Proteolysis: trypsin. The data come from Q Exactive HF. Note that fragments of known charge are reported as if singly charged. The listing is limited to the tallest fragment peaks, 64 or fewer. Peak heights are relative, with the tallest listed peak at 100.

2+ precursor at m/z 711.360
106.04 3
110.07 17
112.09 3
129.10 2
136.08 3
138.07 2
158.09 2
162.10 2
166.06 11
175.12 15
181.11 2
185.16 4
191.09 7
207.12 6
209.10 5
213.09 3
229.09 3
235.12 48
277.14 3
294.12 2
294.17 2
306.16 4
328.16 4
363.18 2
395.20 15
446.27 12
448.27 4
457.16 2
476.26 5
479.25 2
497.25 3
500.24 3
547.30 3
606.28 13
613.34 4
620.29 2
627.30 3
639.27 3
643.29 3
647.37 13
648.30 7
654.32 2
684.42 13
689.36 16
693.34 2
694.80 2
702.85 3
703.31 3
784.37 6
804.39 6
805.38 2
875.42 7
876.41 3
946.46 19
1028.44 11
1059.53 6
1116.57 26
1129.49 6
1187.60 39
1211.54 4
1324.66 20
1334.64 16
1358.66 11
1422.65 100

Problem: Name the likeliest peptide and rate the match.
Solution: PHAGLAADGADAVTR (almost certain)

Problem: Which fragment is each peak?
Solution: 175.12 y1, 446.27 y4, 689.36 y7, 804.39 y8, 875.42 y9, 946.46 y10, 1059.53 y11, 1116.57 y12, 1187.60 y13, 1324.66 y14, 235.12 b2, 306.16 b3, 363.18 b4, 476.26 b5, 547.30 b6, 158.09 y1-NH3, 654.32 y14-NH3²⁺, 207.12 a2, 448.27 a5, 702.85 parent-NH3²⁺, 181.11 internal-HA-CO, 209.10 internal-HA, 110.07 imm(H), 112.09 imm(R-NH3)